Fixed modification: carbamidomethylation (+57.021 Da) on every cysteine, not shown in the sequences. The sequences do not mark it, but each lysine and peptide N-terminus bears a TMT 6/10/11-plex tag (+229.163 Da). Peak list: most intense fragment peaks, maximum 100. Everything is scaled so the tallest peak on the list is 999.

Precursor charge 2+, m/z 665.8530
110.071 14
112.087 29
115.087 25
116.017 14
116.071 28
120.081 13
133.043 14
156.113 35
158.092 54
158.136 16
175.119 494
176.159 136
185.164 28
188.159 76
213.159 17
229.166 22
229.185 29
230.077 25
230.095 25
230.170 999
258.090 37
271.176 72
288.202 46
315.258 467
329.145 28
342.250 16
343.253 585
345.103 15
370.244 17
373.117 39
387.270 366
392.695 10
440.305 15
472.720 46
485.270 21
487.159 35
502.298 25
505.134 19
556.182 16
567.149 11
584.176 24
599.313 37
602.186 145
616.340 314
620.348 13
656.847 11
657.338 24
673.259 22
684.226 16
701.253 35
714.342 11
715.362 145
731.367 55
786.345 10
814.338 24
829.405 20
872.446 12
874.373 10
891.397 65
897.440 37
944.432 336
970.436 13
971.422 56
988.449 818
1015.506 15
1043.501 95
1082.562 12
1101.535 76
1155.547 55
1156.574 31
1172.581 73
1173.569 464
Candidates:
* LPCDNDVIR: very strong, 99%
PTMs: only the fixed ones; Chemical formula: C53[13C]4H96N15[15N]O18S; Calculated monoisotopic mass: 1329.6914 Da; Explained intensity: 81%; Backbone bonds with an ion: 8 of 8; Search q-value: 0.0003; From protein: Guanylate-binding protein (NEMVEDRAFT_v1g200212, A7RPM0)
Ion assignments:
- 112.09: imm(R-NH3)
- 133.04: imm(C(cam))
- 158.09: y1-NH3
- 175.12: y1
- 185.16: int VI-CO
- 213.16: int VI
- 230.08: int DN
- 230.10: int PC-CO
- 230.17: whole tag
- 258.09: int PC
- 271.18: y2-NH3
- 288.20: y2
- 315.26: a1
- 329.15: int NDV
- 343.25: b1
- 345.10: int DND
- 370.24: y3-NH3
- 373.12: int PCD
- 387.27: y3
- 440.31: b2
- 485.27: y4-NH3
- 487.16: int PCDN
- 502.30: y4
- 505.13: int CDND
- 599.31: y5-NH3
- 602.19: int PCDND
- 616.34: y5
- 656.85: precursor-H2O++
- 657.34: precursor-NH3++
- 701.25: int PCDNDV
- 714.34: y6-NH3
- 715.36: b4
- 731.37: y6
- 829.41: b5
- 874.37: y7-NH3
- 891.40: y7
- 944.43: b6
- 970.44: y8-H2O
- 971.42: y8-NH3
- 988.45: y8
- 1015.51: a7
- 1043.50: b7
- 1156.57: b8

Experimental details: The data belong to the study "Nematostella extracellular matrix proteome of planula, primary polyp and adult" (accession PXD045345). The origin of the sample is Nematostella vectensis. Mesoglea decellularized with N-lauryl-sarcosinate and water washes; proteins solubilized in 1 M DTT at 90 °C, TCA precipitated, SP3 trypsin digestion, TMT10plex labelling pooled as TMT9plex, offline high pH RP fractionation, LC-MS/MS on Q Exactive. Experimental condition: material: decellularized mesoglea (extracellular matrix). The digesting enzyme was trypsin. The instrument used was Q Exactive.